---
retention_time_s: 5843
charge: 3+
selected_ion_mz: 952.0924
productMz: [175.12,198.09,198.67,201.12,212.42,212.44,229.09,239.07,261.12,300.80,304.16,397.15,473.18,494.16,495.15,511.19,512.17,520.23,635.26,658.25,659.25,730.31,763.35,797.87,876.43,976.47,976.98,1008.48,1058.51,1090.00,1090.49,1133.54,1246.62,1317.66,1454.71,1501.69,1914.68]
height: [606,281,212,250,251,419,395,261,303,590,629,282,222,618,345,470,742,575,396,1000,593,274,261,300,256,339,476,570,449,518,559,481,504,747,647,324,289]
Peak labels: y1 +R at 175.12; y2 +E at 304.16; y4 +SE at 520.23; y5 +D at 635.26; y6 +K at 763.35; y7 +L at 876.43; y9 +EQ at 1133.54; y10 +L at 1246.62; y11 +A at 1317.66; y12 +H at 1454.71; y17^2+ at 1008.48; y18^2+ +Y at 1090.00; y17-CH4SO^2+ at 976.47; b5-H2O at 397.15; b6-H2O at 511.19; b6-NH3 at 512.17; b7-H2O at 658.25; b7-NH3 at 659.25; int(NN) at 229.09
Top hit: EGGGNNFYGEEM[Oxidation]VHALEQLKDSEER
ID confidence: 0.99
Could also be: nothing close
Chemical formula: C119H180N34O46S
Intensity explained: 61%
Bonds covered: 12 of 24
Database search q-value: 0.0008
Protein match: Glutathione synthetase (Gss, P46413)
Position in protein: 368-392
Observed mass: 2853.255 Da
Order not shown by the fragments: E1-F7, G9-V13, E17-Q18, S22-E23

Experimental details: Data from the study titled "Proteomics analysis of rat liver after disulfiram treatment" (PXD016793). Organism of origin: Rattus norvegicus. Recorded for this sample: strain: Sprague-Dawley; material: liver; treatment: none (standard diet alone); dose: 0 mg/kg body weight; medium: standard diet; time: 12 weeks. The protease here was trypsin. Note that the data were acquired on Q Exactive with HCD fragmentation.